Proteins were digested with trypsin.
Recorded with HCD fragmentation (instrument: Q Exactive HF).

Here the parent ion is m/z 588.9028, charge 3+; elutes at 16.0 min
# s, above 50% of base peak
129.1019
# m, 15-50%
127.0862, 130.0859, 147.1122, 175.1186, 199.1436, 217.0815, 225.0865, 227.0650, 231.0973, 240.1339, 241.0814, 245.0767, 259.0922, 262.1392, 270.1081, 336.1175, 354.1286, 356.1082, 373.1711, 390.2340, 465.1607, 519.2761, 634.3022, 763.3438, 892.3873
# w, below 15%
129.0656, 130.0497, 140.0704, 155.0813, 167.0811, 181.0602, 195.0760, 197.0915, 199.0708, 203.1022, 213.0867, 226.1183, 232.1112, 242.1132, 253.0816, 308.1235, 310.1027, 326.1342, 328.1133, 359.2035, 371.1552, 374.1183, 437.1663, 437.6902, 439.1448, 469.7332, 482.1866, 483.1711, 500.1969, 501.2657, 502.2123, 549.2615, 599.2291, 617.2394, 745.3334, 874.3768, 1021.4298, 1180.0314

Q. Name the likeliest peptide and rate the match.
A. (+26)-QDTEEDEEEDEKDK
Certainty: 90%

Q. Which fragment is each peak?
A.
127.09: a1
129.10: y1-H2O
130.09: y1-NH3
147.11: y1
155.08: b1
242.11: a2
253.08: b2-NH3
262.14: y2
270.11: b2
354.13: b3-NH3
356.11: internal EED-H2O
371.16: b3
373.17: y6-H2O++
374.12: internal EED
390.23: y3
437.69: y7-H2O++
482.19: b4-H2O
483.17: b4-NH3
500.20: b4
501.27: y4-H2O
502.21: y8-H2O++
519.28: y4
634.30: y5
745.33: y6-H2O
763.34: y6
874.38: y7-H2O
892.39: y7
1021.43: y8

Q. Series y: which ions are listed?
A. y1, y2, y3, y4, y5, y6, y7 and y8.

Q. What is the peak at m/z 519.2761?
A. The peak at m/z 519.2761 is assigned to y4, which represents the last 4 residues (EKDK), charge 1+.

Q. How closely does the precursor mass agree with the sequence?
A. Against the calculated m/z of 588.9025, the error is +0.5 ppm.